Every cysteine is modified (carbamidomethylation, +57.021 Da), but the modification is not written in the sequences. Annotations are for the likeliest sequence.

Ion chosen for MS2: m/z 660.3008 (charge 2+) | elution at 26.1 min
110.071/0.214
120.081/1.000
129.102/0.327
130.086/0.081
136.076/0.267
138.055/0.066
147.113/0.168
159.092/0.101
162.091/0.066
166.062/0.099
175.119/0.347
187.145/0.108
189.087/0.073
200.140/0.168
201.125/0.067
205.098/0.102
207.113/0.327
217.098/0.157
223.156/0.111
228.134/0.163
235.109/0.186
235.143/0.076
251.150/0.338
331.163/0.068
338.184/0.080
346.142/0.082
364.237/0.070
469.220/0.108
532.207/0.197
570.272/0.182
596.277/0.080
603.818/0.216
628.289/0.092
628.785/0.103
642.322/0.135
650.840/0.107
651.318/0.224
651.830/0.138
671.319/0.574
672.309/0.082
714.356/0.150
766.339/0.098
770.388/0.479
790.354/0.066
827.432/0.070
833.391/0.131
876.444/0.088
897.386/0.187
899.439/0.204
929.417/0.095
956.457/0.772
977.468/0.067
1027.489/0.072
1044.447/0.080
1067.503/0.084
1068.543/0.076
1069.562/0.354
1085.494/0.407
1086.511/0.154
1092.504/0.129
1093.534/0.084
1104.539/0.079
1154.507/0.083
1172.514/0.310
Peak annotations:
* 175.119 = y1
* 338.184 = y2
* 469.220 = y3
* 570.272 = y4
* 671.319 = y5
* 770.388 = y6
* 899.439 = y7
* 956.457 = y8
* 1085.494 = y9
* 1172.514 = y10
* 235.109 = b2
* 1154.507 = y10-18
* 217.098 = b2-18
* 346.142 = b3-18
* 532.207 = b5-18
* 207.113 = a2
* 201.125 = internal-VT
* 120.081 = immonium F
* 136.076 = immonium Y
Candidates: {"FSEGEVTTMYR": "99%"}
PTMs: none | Chemical formula: C57H86N14O20S | Precursor mass error: +0.5 ppm | Intensity explained: 51% | Bond coverage: 10 of 10 | Precursor neutral mass: 1318.587 Da | Order not fixed by the main ion series: none

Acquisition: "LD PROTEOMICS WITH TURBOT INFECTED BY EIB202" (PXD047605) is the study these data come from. The sample under study is from Scophthalmus maximus. Sample conditions: material: liver lipid droplets; time: 48 hours post-injection; treatment: PBS injection (control). Cleaved with trypsin. Instrument: Q Exactive HF (fragmentation by HCD).